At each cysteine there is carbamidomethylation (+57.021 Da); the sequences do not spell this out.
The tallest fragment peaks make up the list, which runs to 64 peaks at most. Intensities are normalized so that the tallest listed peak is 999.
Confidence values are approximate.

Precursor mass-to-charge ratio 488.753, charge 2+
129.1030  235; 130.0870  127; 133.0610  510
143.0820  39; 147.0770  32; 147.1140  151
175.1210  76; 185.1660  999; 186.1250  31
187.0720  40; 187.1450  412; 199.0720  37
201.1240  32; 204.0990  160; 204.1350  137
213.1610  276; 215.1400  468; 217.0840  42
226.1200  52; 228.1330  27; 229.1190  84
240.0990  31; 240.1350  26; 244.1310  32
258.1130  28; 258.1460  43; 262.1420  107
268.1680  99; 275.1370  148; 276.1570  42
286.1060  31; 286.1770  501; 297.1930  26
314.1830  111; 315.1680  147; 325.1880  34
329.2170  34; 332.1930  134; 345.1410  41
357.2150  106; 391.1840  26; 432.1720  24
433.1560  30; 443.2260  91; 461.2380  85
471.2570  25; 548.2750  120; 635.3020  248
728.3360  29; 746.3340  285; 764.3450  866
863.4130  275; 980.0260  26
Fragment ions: 129.1030 y1-H2O | 130.0870 y1-NH3 | 147.1140 y1 | 185.1660 a2 | 186.1250 y2-H2O | 199.0720 int ES-H2O | 201.1240 int VE-CO | 204.1350 y2 | 213.1610 b2 | 217.0840 int ES | 229.1190 int VE | 314.1830 y3-H2O | 315.1680 y3-NH3 | 332.1930 y3 | 345.1410 int SEQ | 432.1720 int SSEQ | 433.1560 int ESSE | 443.2260 y4-H2O | 461.2380 y4 | 548.2750 y5 | 635.3020 y6 | 746.3340 y7-H2O | 764.3450 y7 | 863.4130 y8
Ranking:
* IVESSEQGK - 0.99
Modifications: none; Elemental formula: C40H69N11O17; Theoretical neutral mass: 975.4873 Da; Share of listed intensity explained: 59%; Bonds covered: 8 of 8; Neutral mass: 975.491 Da; Stretches of unproven order: none

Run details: Organism: Arabidopsis thaliana. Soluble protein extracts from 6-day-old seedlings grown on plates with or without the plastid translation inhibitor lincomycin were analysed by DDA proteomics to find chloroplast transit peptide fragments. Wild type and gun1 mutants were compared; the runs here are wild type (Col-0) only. The sample: strain: Col-0; genotype: wild type; material: seedlings (cotyledons); treatment: none (no lincomycin); time: 6 days after sowing; extract: soluble protein fraction. Proteolytic enzyme: trypsin. Measured on Q Exactive.